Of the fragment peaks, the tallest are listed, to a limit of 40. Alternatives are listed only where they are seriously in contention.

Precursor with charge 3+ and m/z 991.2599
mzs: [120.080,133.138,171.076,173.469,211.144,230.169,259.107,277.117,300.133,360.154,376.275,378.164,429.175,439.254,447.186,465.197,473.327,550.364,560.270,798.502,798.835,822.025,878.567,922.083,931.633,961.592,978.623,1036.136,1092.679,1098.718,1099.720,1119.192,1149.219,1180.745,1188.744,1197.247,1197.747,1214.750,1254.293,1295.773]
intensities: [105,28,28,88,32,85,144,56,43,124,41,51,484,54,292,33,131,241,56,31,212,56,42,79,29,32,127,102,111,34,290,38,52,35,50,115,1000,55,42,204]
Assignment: [Acetyl]-SFTSIPILDLSLAK[TMT6plex]DPATK[TMT6plex]PK[TMT6plex]
Posterior probability: 99%
Modifications: acetylation on the N-terminus, a TMT 6/10/11-plex tag on K14, a TMT 6/10/11-plex tag on K19 and a TMT 6/10/11-plex tag on K21 | Formula: C129[13C]12H234N27[15N]3O38 | Calculated mass: 2970.7614 Da | Matched intensity: 72% | Protein: Fe2OG dioxygenase domain-containing protein (CTHT_0058300, G0SCS9) | Location: 2-22 | Species: Chaetomium thermophilum | Stretches of unproven order: S1-F2, A13-K14, P16-A17, T18-K19
Fragment annotation:
- 1197.747: y16²⁺
- 447.186: b4-H2O
- 1099.720: y6
- 550.364: y6²⁺
- 259.107: b2-H2O
- 473.327: y2
- 978.623: y12²⁺
- 360.154: b3-H2O
- 1092.679: y14²⁺
- 120.080: Imm-F
- 1036.136: y13²⁺
- 230.169: whole tag
- 922.083: y11²⁺
- 822.025: y9²⁺
- 277.117: b2
- 560.270: b5-H2O
- 1214.750: y7
- 439.254: int. PILD
- 1149.219: y15²⁺
- 378.164: b3
- 1188.744: y16-H2O²⁺
- 878.567: y10²⁺
- 1254.293: y17²⁺
- 376.275: y1
- 465.197: b4
- 211.144: int. IP
- 931.633: y4

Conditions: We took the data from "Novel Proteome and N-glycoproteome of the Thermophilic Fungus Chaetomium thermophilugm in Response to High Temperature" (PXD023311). Sampled organism(s): Thermochaetoides thermophila. Sample conditions: strain: CGMCC 3.17990; material: mycelium; medium: CCM medium; time: 3 days growth; temperature: 30, 50 and 55 °C mixed in one TMT set; fraction: 3. Digestion enzyme: trypsin. Measured on Q Exactive Plus (HCD).